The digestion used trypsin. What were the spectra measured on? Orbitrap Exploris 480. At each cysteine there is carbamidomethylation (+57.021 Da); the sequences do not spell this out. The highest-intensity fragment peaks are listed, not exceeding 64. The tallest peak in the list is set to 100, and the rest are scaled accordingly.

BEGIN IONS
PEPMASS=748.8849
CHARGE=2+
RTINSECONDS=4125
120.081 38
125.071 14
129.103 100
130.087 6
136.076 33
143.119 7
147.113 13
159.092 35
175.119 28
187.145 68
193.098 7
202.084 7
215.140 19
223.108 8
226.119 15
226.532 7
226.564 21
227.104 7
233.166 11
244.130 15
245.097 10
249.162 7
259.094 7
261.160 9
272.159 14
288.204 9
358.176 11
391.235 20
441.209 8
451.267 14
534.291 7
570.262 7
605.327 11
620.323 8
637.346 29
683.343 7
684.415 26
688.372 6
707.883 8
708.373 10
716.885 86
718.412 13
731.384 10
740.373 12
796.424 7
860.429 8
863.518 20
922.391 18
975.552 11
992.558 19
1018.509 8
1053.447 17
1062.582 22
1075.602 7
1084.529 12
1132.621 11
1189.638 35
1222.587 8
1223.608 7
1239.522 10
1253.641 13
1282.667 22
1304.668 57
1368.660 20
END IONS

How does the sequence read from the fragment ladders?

A neutral mass of 1495.755 Da follows from the precursor at m/z 748.8849 with charge 2+.

Reading from the C-terminal end, the y series starts at water plus a proton (19.018):
y1 175.119: +156.101 = R
y2 288.204: +113.085 = L/I
y3 451.267: +163.063 = Y
y4 637.346: +186.079 = W
y6 863.518: +226.172 = maybe L/I + L/I
y7 992.558: +129.040 = E
y? 1253.641: +261.083 = perhaps C(+57.02) + T, or M(+15.99) + N (order unknown)
y? 1368.660: +115.019 = D
Gap between the last y ion and the whole peptide (MH+): 128.10 = K

Stepping through the b ions from the N-terminus, beginning from a proton (1.007):
b2 244.130: +243.123 = perhaps D + K, or R + S (order unknown)
b? 358.176: +114.046 = maybe N, or G + G
b? 860.429: +502.253 = a stretch that the mass alone does not identify

The complement of y 992.558 lies 147.04 from b 358.176: M(+15.99)

Partial sequence: KD(114.046 Da)M(ox)E(226.172 Da)WYLR. Mass does not tell L from I, so L stands for either.

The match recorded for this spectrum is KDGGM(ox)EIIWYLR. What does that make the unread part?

- GG: calculated 114.043, observed 114.046
- II: calculated 226.168, observed 226.172
Whole peptide: calculated 1495.749 Da, measured 1495.755.

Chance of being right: 0.99
Ions assigned: y1 (175.119), y2 (288.204), y3 (451.267), y4 (637.346), y6 (863.518), y7 (992.558), y10 (1253.641), y11 (1368.660), b2 (244.130), b4 (358.176), b8 (860.429), y4-NH3 (620.323), y8-CH4SO (1075.602), y9-CH4SO (1132.621), y10-CH4SO (1189.638), y11-CH4SO (1304.668), b2-H2O (226.119), b2-NH3 (227.104), b5-CH4SO (441.209), b7-CH4SO (683.343), b8-CH4SO (796.424), precursor-CH4SO^2+ (716.885), precursor-NH3^2+ (740.373), Y immonium (136.076), W immonium (159.092)